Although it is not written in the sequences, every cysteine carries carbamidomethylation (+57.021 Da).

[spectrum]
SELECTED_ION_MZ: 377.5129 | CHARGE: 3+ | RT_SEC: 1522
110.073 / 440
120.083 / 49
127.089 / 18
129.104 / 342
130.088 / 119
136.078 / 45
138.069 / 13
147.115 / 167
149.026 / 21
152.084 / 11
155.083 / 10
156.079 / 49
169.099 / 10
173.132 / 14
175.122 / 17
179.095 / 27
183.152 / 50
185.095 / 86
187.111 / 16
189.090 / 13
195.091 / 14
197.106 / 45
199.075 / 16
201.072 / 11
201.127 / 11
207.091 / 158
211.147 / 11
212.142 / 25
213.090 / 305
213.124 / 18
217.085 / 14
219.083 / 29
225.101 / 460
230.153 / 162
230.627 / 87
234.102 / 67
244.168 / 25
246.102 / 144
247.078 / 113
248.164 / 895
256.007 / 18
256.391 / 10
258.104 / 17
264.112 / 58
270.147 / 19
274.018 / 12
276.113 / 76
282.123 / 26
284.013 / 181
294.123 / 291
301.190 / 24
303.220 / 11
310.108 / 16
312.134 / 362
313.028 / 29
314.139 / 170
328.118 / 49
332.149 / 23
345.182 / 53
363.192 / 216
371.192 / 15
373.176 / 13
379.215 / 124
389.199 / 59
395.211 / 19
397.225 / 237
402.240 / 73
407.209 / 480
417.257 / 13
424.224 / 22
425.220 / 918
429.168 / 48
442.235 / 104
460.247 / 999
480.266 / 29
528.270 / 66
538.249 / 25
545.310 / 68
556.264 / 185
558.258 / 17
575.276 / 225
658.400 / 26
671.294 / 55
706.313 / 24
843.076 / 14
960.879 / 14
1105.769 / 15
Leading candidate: HSSLMDPDTK
How sure: confident, 99%
Modifications: none
Elemental formula: C46H75N13O18S
Calculated monoisotopic mass: 1129.5074 Da
Explained intensity: 83%
Cleavages seen: 8 of 9
Protein match: Actin-related protein 2/3 complex subunit 3 (ARPC3, O15145)
Protein positions: 5-14
Residues the ladder does not order: H1-S2
What each peak is: 460.247 is y4, 425.220 is b4, 248.164 is y2, 407.209 is b4-H2O, 225.101 is b2, 110.073 is immonium H, 312.134 is b3, 129.104 is y1-H2O, 213.090 is internal DP, 294.123 is b3-H2O, 397.225 is a4, 575.276 is y5, 363.192 is y3, 556.264 is b5, 314.139 is internal PDT, 147.115 is y1, 230.153 is y2-H2O, 207.091 is b2-H2O, 130.088 is y1-NH3, 247.078 is internal MD, 442.235 is y4-H2O, 230.627 is y4++, 185.095 is internal DP-CO, 528.270 is a5, 671.294 is b6, 345.182 is y3-H2O, 328.118 is internal DPD, 429.168 is internal DPDT, 197.106 is a2, 219.083 is internal MD-CO, 538.249 is b5-H2O, 706.313 is y6, 199.075 is internal DT-H2O, 173.132 is internal SL-CO, 217.085 is internal DT, 189.090 is internal DT-CO, 201.127 is internal SL

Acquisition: The biological material was derived from Homo sapiens. Dissociation method: HCD.